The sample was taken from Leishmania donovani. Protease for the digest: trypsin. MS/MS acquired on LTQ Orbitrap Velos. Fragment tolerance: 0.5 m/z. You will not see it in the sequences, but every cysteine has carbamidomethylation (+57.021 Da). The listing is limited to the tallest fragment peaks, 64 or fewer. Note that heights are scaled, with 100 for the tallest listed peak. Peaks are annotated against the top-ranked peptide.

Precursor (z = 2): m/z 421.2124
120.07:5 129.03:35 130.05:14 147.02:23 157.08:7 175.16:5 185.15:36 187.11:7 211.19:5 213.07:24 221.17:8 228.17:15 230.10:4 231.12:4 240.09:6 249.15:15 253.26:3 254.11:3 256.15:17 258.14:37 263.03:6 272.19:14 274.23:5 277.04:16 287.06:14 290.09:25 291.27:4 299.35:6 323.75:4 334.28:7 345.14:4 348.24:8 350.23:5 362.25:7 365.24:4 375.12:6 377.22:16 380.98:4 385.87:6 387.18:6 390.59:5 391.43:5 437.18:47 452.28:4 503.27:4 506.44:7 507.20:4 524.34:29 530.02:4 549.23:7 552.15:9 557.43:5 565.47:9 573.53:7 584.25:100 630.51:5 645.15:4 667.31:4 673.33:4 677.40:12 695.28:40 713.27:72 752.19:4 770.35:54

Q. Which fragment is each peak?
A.
120.07  imm F
129.03  b2
147.02  y1
230.10  a3
240.09  b3-H2O
258.14  b3
272.19  y2-H2O
290.09  y2
348.24  y5-H2O^2+
387.18  b4-H2O
437.18  y3
552.15  b5
584.25  y4
695.28  b6
713.27  y5
770.35  y6

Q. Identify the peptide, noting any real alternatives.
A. AGEFFE(me)K [90%]